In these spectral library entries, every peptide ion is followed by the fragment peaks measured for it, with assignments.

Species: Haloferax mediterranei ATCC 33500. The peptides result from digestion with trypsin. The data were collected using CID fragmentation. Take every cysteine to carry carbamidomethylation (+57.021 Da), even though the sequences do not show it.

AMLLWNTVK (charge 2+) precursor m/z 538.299
* 60.0440|18.5
* 70.0648|29.4
* 72.0801|29.6 "immonium V"
* 84.0436|10.4
* 84.0806|20.2 "immonium K-NH3"
* 86.0956|100.0 "immonium L/I"
* 92.0164|12.5
* 102.0543|21.7
* 104.0516|13.0 "immonium M"
* 108.0449|8.4
* 110.0726|19.6
* 115.0863|12.7
* 120.0770|10.0
* 127.0851|34.9
* 143.1165|36.4
* 147.1136|18.7 "y1"
* 147.3015|9.7
* 155.0918|12.7
* 158.0914|10.7
* 159.0910|13.6 "immonium W"
* 169.0611|8.0
* 169.0960|14.9
* 173.1296|8.7
* 175.0904|62.8 "a2"
* 199.1073|10.3
* 199.1767|14.3
* 201.1179|9.8
* 203.0829|28.8 "b2"
* 207.1099|15.6
* 217.0795|8.6
* 217.1342|12.7
* 227.1771|32.1
* 247.0915|12.1
* 260.1177|9.1
* 260.1401|12.4
* 273.1649|7.8
* 276.5792|12.7
* 284.1603|8.3
* 301.0787|14.1
* 301.6606|13.3
* 312.1546|10.0
* 316.1680|23.2 "b3"
* 333.2000|14.7
* 343.2000|15.5
* 347.2236|14.9 "y3"
* 356.6669|12.7
* 361.1837|8.7
* 362.1652|9.0
* 371.1984|12.5
* 372.7140|10.3
* 373.2072|15.5
* 395.1040|8.2
* 397.6855|8.0
* 401.2455|7.8
* 419.2323|17.3
* 422.1621|11.6
* 437.2621|16.9 "y7^2"
* 444.2342|20.1
* 447.3580|19.9
* 448.2159|14.2
* 470.2089|16.7
* 473.1860|20.2
* 482.5323|10.9
* 500.2193|20.0
* 502.7769|17.6 "y8^2"
* 508.6880|7.8
* 509.2138|21.0
* 520.7708|13.2
* 527.7435|9.4
* 529.1667|9.1
* 533.2601|24.6
* 573.7274|10.9
* 583.2717|19.9
* 598.3270|12.5
* 602.3527|17.1
* 618.3353|11.3
* 628.3351|12.0
* 635.7124|8.0
* 647.3464|34.3 "y5"
* 655.2159|12.3
* 661.3184|17.0
* 682.2985|8.1
* 687.3170|7.5
* 698.3450|9.4
* 699.8192|7.7
* 715.7448|12.6
* 719.3279|11.8
* 720.7601|12.3
* 727.3709|8.7
* 737.8163|10.3
* 738.2867|7.7
* 760.4367|23.8 "y6"
* 780.8550|9.2
* 814.8828|10.7
* 817.1165|7.8
* 840.8464|12.2
* 858.8392|17.0
* 873.5159|27.5 "y7"
* 874.5061|23.8
* 1027.4891|9.0
Conf.: highly likely, 90%

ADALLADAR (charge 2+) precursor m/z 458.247
* 56.0481|30.9
* 74.0599|22.6
* 84.0440|5.8
* 86.0948|47.1 "immonium L/I"
* 86.1583|3.7
* 102.0554|12.6
* 129.0664|19.5
* 129.1019|41.0
* 134.8823|5.9
* 141.0622|4.0
* 155.0783|8.9
* 159.0746|28.2 "a2"
* 171.1294|8.4
* 185.1274|11.6
* 186.1251|11.1
* 186.3284|4.0
* 187.0707|56.8 "b2"
* 187.1214|3.3
* 197.1427|5.2
* 199.1297|22.6
* 199.1774|18.3
* 200.1833|13.4
* 205.0814|9.1
* 209.0991|6.4
* 216.1172|3.8
* 225.1419|7.7
* 227.1784|3.4
* 229.8426|3.8
* 231.0602|19.0
* 242.1498|13.0
* 246.1543|44.1 "y2"
* 252.1619|4.5
* 258.1070|49.7 "b3"
* 259.1044|8.6
* 259.2053|5.5
* 269.9204|5.6
* 272.1681|13.0
* 273.6608|9.6
* 287.1278|3.5
* 298.0159|4.4
* 307.0275|12.6
* 312.1013|4.1
* 322.1842|5.9
* 324.1506|6.5
* 326.0494|5.8
* 326.1888|8.5
* 327.6844|22.3
* 333.0961|14.9
* 336.7159|6.8
* 342.4137|4.5
* 343.1954|12.5 "a4"
* 355.6954|10.3
* 361.1784|13.0 "y3"
* 369.1473|6.6
* 371.1888|12.3 "b4"
* 371.2085|5.4
* 385.2304|13.7
* 388.1291|10.7
* 393.2453|5.5
* 397.1667|7.7
* 399.2497|13.0
* 412.7405|5.4
* 420.2079|22.4
* 423.2023|10.6
* 425.2046|24.1
* 432.2175|85.2 "y4"
* 432.6970|3.3
* 438.3040|7.2
* 439.2603|6.5
* 440.1920|3.7
* 440.2520|9.4
* 448.6929|18.8
* 449.0386|15.4
* 449.2062|8.9
* 484.2735|23.4 "b5"
* 485.7607|21.3
* 540.2079|10.9
* 545.3024|100.0 "y5"
* 546.7929|5.1
* 547.3051|8.8
* 552.2377|10.7
* 556.1868|5.3
* 567.2650|6.5
* 571.1629|14.8
* 576.2363|5.5
* 594.2389|6.2
* 604.7449|7.7
* 608.6642|3.5
* 614.2353|8.2
* 614.7908|7.9
* 658.3903|46.0 "y6"
* 665.3249|8.3
* 688.2787|27.8
* 710.3661|3.4
* 711.5729|3.4
* 729.4227|10.0 "y7"
* 730.4146|12.6
* 766.3662|9.5
* 783.3491|10.4
* 844.4487|6.8 "y8"
Conf.: almost certain, 99%

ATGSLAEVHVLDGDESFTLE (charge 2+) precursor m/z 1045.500
* 86.0939|42.3 "immonium L/I"
* 100.0762|26.8
* 112.1121|15.3
* 120.0797|47.3 "immonium F"
* 187.1445|42.0
* 215.1390|55.4
* 215.3691|13.5
* 242.1105|13.0
* 245.0706|13.0
* 249.1165|13.6
* 261.1427|70.4 "y2"
* 272.1242|27.8
* 316.1907|20.2
* 326.2375|18.4
* 336.2029|14.4 "internal VHV"
* 345.1959|16.8
* 362.1406|14.6
* 362.1937|100.0 "y3"
* 412.2131|25.2 "b5-H2O"
* 421.2408|16.6
* 430.2281|23.7 "b5"
* 465.2274|17.5
* 483.2584|67.7 "b10^2"
* 501.2714|16.6 "b6"
* 504.1555|14.5
* 513.2949|14.7
* 553.2937|23.8
* 560.2670|14.5
* 578.7836|15.6
* 594.7979|14.1
* 596.2908|17.1 "y5"
* 612.2925|22.3 "b7-H2O"
* 618.2488|18.0
* 652.8044|13.6
* 670.3156|16.9
* 675.7878|18.3
* 693.3766|14.8
* 716.2523|21.5
* 725.3276|13.0 "y6"
* 736.3182|13.4
* 782.3844|32.4
* 791.3871|13.8 "b16^2"
* 800.3854|22.7
* 804.3729|18.1
* 813.3093|14.8
* 820.8781|24.7
* 827.3666|31.3
* 842.3892|15.2
* 847.0645|18.0
* 849.4240|15.2
* 849.9144|17.2
* 855.8966|14.0 "b17-H2O^2"
* 856.8689|24.0
* 866.4335|37.5 "b9"
* 871.4046|17.6
* 884.4203|26.5
* 889.3994|13.5
* 893.4081|22.8
* 897.9108|28.8
* 898.3668|18.2
* 906.4277|78.7 "b18-H2O^2"
* 915.4468|49.1 "b18^2"
* 915.9277|26.4
* 916.5120|22.8
* 949.4581|18.8
* 949.9416|19.8
* 953.9662|24.7
* 958.6916|31.2
* 962.9680|57.9 "b19-H2O^2"
* 965.5282|21.4
* 969.3074|22.2
* 971.9996|35.5
* 975.6109|30.6
* 987.6600|26.6
* 994.0626|22.7
* 996.3670|14.0
* 1005.1453|16.4
* 1005.3738|15.6
* 1005.8729|23.3
* 1024.2542|14.2
* 1025.4745|20.2
* 1031.4218|26.1
* 1031.4733|16.9
* 1035.8500|16.6
* 1036.5017|24.7 "p-H2O^2"
* 1036.9905|33.6 "p-NH3^2"
* 1078.5853|32.2 "b11"
* 1082.9438|21.3
* 1088.5763|13.6
* 1110.4680|13.1
* 1119.9475|16.4
* 1176.2914|18.2
* 1193.6063|17.2 "b12"
* 1194.5988|23.4
* 1209.4860|14.3
* 1278.8103|14.3
* 1311.5486|17.1
* 1391.6045|18.8
* 1471.5831|14.1
* 1581.7211|19.7 "b16"
Conf.: almost certain, 99%

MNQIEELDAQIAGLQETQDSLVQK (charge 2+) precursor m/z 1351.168
* 84.0823|33.5
* 101.0714|96.8 "immonium Q"
* 139.9109|62.8
* 170.0748|24.5
* 173.1274|33.3
* 191.1163|28.8
* 213.1608|29.6
* 234.1668|21.7
* 242.1503|21.3 "internal IAG"
* 243.1343|34.0
* 246.0921|25.1 "b2"
* 257.1650|37.1
* 264.0994|30.0
* 275.1674|80.9 "y2"
* 293.1555|26.1
* 327.1996|31.2
* 357.1119|22.7
* 374.1476|70.7 "b3"
* 374.2368|59.8 "y3"
* 401.1731|47.6
* 455.2226|31.1
* 471.2071|23.5
* 483.1952|21.7
* 487.2355|31.9 "b4"
* 487.3213|24.7 "y4"
* 488.1947|24.5
* 545.1847|21.9
* 575.3553|33.7
* 577.3016|32.3
* 581.2538|26.4
* 599.2318|35.2
* 616.2639|26.0 "b5"
* 638.3093|25.5
* 672.2329|37.3
* 685.2559|30.2
* 689.3878|52.6 "y6"
* 695.8574|30.7
* 727.3547|57.6
* 745.3193|61.6 "b6"
* 781.3782|27.6
* 784.3355|32.4
* 811.9876|29.3
* 858.4059|38.6 "b7"
* 877.3552|24.3
* 918.4937|48.5 "y8"
* 973.4316|35.0 "b8"
* 1013.4691|34.1
* 1027.4543|27.3 "b9-NH3"
* 1041.4158|32.8
* 1044.4628|35.1 "b9"
* 1047.5145|35.2 "y9"
* 1057.9977|39.3
* 1065.5083|40.0
* 1082.7206|26.3
* 1100.3557|63.7
* 1110.4310|28.2
* 1150.8929|29.2
* 1157.1707|23.4
* 1172.5118|41.5 "b10"
* 1175.5867|67.7 "y10"
* 1233.3795|29.3
* 1248.8129|34.3
* 1250.5464|40.2
* 1258.5564|23.2
* 1267.1497|21.7
* 1267.5762|23.3 "b11-H2O"
* 1270.0967|29.1
* 1270.2850|56.4
* 1270.6512|24.1 "y11-H2O"
* 1285.5988|27.9 "b11"
* 1286.6099|33.8 "b11 13C"
* 1302.4170|43.5
* 1309.7932|41.4
* 1310.4984|23.7
* 1311.6477|22.9
* 1312.5657|53.1
* 1339.5846|25.5
* 1342.1494|71.6 "p-H2O^2"
* 1344.6686|26.8
* 1344.9735|60.5
* 1345.6954|100.0 "y12"
* 1346.5792|52.6
* 1348.0479|32.2
* 1356.6392|49.1 "b12"
* 1357.6189|23.6
* 1385.3223|21.2
* 1390.7310|27.6
* 1414.6526|23.2
* 1416.7217|74.2 "y13"
* 1469.6835|25.1
* 1490.7765|22.3
* 1505.3711|35.8
* 1526.7515|26.1 "b14"
* 1529.8069|47.5 "y14"
* 1585.7699|27.0
* 1608.2004|57.6
* 1648.3516|22.3
* 1654.8337|28.4 "b15"
* 1657.8624|27.7 "y15"
* 1674.7306|29.4
Conf.: almost certain, 99%

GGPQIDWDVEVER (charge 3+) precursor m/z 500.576
* 55.0535|8.1
* 61.0492|5.5
* 70.0645|28.5 "immonium P"
* 71.0689|10.1
* 72.0801|100.0 "immonium V"
* 86.0959|20.6 "immonium L/I"
* 88.0381|11.8 "immonium D"
* 101.0702|6.5 "immonium Q"
* 102.0544|15.9 "immonium E"
* 103.0563|8.1
* 112.0384|3.6
* 115.0862|12.1
* 116.0689|5.5
* 130.0637|36.0
* 132.0803|4.5
* 140.0688|3.2
* 151.7253|3.7
* 158.0868|6.0
* 159.1118|25.7
* 175.1153|21.2
* 178.1345|4.7
* 183.1498|9.1
* 187.1087|8.1 "internal DV-CO"
* 197.1454|3.2
* 211.1459|11.2
* 212.1021|8.0 "b3"
* 215.1021|3.2 "internal DV"
* 216.1451|3.0
* 226.1151|13.2
* 229.1274|10.9
* 240.1265|3.8
* 248.6293|4.4
* 274.1215|4.8
* 275.1182|4.0
* 285.0822|4.9
* 287.6265|3.2
* 288.2031|10.8
* 302.1080|6.0
* 304.1615|13.0 "y2"
* 311.2020|4.6
* 311.6529|5.8
* 312.1414|8.7
* 316.1704|10.2 "y5^2"
* 317.1612|3.1
* 329.2014|4.6
* 335.1624|3.7
* 340.1578|35.8 "b4"
* 341.1557|3.0
* 345.1449|3.9
* 364.1913|3.1
* 386.1970|4.5 "y3-NH3"
* 397.2335|4.5
* 399.2311|6.1
* 403.2292|36.1 "y3"
* 406.2599|5.6
* 407.2600|91.8
* 408.2149|11.6
* 411.0718|3.0
* 417.1427|7.4
* 421.1840|3.2
* 425.2484|13.9 "a5"
* 435.4569|8.7
* 436.2179|8.8 "b5-NH3"
* 437.2011|4.4
* 444.4648|5.7
* 451.2531|4.8
* 453.2453|13.3 "b5"
* 454.2218|8.3
* 455.3988|5.0
* 456.5552|5.5
* 459.4745|4.0
* 460.6730|4.1
* 462.2206|3.8
* 466.7248|7.9 "y7^2"
* 480.1779|4.8
* 512.2046|3.2
* 514.2574|9.9 "y4-H2O"
* 530.2242|4.2 "internal IDWD"
* 531.3329|5.2
* 532.2695|66.5 "y4"
* 565.2469|5.3
* 568.2709|7.1 "b6"
* 580.7850|4.4 "y9^2"
* 582.1801|4.7
* 601.3652|10.0
* 631.3367|30.1 "y5"
* 645.8064|4.5
* 684.8179|4.5 "y11-NH3^2"
* 693.8280|3.3
* 695.3024|3.8
* 708.3367|3.3
* 738.3337|3.4
* 739.2837|3.1
* 746.3708|16.6 "y6"
* 754.3566|4.1 "b7"
* 755.3397|12.5
* 812.5090|8.5
* 813.4934|4.3
* 869.3734|19.5 "b8"
* 968.4410|6.5 "b9"
Conf.: almost certain, 99%